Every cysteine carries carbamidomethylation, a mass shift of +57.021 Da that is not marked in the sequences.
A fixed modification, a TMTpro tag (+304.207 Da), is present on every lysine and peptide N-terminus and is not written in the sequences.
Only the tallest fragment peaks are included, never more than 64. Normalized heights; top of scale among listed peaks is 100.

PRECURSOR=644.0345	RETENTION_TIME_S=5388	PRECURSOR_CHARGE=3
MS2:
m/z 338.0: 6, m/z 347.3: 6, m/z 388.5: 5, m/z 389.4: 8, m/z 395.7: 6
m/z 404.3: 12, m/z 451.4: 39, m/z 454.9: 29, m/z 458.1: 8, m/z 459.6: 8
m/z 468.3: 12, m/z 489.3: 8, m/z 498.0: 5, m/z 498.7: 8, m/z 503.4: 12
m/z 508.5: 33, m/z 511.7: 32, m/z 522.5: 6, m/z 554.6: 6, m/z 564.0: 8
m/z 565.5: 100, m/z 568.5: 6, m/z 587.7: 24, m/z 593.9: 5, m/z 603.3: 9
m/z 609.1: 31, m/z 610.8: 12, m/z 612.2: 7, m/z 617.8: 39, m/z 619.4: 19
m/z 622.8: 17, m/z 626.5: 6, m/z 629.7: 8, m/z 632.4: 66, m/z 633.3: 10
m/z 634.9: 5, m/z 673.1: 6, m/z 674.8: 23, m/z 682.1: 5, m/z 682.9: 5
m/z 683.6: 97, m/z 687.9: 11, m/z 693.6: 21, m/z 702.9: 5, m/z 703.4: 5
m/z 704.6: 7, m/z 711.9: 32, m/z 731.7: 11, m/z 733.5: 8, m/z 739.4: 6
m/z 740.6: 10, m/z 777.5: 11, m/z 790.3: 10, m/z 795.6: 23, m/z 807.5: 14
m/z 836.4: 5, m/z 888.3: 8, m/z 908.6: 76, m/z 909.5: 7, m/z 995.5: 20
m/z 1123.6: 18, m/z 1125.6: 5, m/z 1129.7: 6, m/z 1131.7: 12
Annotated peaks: y5++ (404.3); y1 (451.4); y6++ (468.3); y2 (508.5); y7++ (511.7); y3 (565.5); y8++ (568.5); b8++ (619.4); b9++ (683.6); y4 (693.6); b10++ (711.9); b4-H2O (777.5); b4 (795.6); y5 (807.5); b5 (908.6); b5 iso1 (909.5); b6 (995.5); b7 (1123.6)
Interpretation: FETLLSQNQGGK
P(correct): 99%
Theoretical neutral mass: 1929.0817 Da
Bonds covered: 8 of 11
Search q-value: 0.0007
Observed mass: 1929.082 Da

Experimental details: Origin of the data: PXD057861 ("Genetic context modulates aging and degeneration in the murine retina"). In terms of species, the sample is from Mus musculus. Recorded for this sample: material: retina; mixed conditions: nine mouse strains at 4, 12 and 18 months, both sexes, plus pooled carrier channel. The peptides result from digestion with trypsin. Instrument: Orbitrap Eclipse, CID. MS2 resolution: low (0.5 m/z tolerance).